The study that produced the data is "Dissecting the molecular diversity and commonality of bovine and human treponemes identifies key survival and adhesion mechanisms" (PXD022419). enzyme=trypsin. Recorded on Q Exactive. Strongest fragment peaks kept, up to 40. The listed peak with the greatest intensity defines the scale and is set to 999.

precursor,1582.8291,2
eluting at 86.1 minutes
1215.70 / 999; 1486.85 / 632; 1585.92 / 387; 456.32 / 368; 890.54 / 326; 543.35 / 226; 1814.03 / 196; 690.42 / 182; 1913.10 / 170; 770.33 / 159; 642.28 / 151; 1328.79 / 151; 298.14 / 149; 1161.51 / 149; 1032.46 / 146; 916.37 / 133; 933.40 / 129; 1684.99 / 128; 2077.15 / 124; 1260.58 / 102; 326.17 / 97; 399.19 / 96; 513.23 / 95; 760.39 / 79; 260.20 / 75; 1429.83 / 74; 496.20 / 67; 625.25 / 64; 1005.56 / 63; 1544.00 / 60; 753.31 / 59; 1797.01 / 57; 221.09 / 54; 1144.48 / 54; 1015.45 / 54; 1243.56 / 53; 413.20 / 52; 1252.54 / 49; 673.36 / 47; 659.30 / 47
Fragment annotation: 221.09 b2, 260.20 y2, 298.14 int. PAE, 326.17 int. PLD, 399.19 int. PAET, 413.20 int. PLDS, 456.32 y4, 513.23 int. PAETN, 543.35 y5, 642.28 int. PAETNE, 673.36 int. PLDSIF, 690.42 y6, 890.54 y8, 1005.56 y9, 1215.70 y11, 1252.54 b11, 1328.79 y12, 1429.83 y13, 1486.85 y14, 1585.92 y15, 1684.99 y16, 1797.01 y17-NH3, 1814.03 y17, 1913.10 y18
Top hit: GYVPAETNEQYVEVVGTIPLDSIFSPVLK
Match confidence: secure, 99%
Modified residues: none
Formula: C146H226N32O46
Bond coverage: 15 of 28
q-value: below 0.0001
Protein match: DNA-directed RNA polymerase subunit alpha (rpoA, A0A0B7GX48)
Position in protein: 164-192
Precursor neutral mass: 3163.644 Da